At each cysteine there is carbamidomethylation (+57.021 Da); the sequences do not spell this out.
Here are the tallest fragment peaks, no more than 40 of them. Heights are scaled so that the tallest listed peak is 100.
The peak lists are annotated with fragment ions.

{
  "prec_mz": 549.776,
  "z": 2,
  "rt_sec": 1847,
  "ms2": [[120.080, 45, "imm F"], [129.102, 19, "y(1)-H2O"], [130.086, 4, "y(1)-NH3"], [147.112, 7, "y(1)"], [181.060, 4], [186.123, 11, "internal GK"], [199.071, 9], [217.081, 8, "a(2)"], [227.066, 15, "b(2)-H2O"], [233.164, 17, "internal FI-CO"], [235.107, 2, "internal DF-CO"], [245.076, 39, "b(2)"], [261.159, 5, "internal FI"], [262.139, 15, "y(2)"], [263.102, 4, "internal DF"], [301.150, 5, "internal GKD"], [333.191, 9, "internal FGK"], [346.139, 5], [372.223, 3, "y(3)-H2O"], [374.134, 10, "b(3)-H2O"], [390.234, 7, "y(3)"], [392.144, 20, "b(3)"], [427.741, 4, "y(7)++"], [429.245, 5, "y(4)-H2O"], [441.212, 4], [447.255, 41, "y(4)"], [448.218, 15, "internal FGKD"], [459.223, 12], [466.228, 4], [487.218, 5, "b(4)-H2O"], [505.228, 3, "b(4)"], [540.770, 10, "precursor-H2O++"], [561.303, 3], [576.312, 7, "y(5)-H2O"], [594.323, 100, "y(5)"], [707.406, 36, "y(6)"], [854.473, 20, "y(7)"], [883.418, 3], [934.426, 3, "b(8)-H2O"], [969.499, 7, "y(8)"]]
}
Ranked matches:
1. EDFIFGKDK	very strong
Bond coverage: 8 of 8 | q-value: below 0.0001 | Organism: Flavobacterium johnsoniae | Observed mass: 1097.537 Da | Residues the ladder does not order: none

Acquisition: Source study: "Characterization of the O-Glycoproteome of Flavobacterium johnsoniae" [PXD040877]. Sample origin: Flavobacterium johnsoniae UW101. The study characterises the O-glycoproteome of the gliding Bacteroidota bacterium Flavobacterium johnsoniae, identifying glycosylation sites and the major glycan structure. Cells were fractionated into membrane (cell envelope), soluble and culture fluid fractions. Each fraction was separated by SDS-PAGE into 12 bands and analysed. Experimental condition: strain: UW101; extract: SDS-PAGE gel bands, trypsin digest. The digest was prepared with trypsin. The spectra were recorded on Orbitrap Fusion Lumos.